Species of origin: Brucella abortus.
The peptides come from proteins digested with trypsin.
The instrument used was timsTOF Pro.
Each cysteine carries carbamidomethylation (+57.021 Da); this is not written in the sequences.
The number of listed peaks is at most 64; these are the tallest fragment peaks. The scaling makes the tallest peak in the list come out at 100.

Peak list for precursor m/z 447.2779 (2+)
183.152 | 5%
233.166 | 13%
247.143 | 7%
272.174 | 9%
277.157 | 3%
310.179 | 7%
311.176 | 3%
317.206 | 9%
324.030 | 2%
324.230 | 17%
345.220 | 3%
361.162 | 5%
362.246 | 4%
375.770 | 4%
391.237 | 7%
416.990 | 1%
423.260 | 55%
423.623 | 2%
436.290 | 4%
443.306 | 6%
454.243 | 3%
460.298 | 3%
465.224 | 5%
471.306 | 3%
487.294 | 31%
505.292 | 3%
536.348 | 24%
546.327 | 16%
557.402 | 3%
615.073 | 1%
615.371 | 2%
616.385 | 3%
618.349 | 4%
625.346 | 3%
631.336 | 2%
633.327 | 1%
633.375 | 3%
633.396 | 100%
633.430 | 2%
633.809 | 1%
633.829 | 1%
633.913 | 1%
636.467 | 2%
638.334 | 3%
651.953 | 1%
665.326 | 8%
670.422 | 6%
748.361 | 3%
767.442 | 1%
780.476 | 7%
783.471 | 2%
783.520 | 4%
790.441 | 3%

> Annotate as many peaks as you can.
a2 233.166
int LY 277.157
y2 310.179
y5^2 317.206
int PIL 324.230
y3 423.260
a4 443.306
b4 471.306
int PILY 487.294
y4 536.348
y5-17 616.385
y5 633.396
y6 780.476

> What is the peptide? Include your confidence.
LFPILYK
Probability correct: 99%
Alternatives: -

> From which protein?
Succinate--CoA ligase [ADP-forming] subunit beta (sucC, Q57AX2), residues 190 to 196.

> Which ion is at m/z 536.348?
Peak at m/z 536.348, assigned y4: the last 4 residues (ILYK), charge 1+.

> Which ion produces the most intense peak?
That peak, m/z 633.396, is y5: the last 5 residues (PILYK), charge 1+.

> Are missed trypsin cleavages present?
Missed cleavages: none.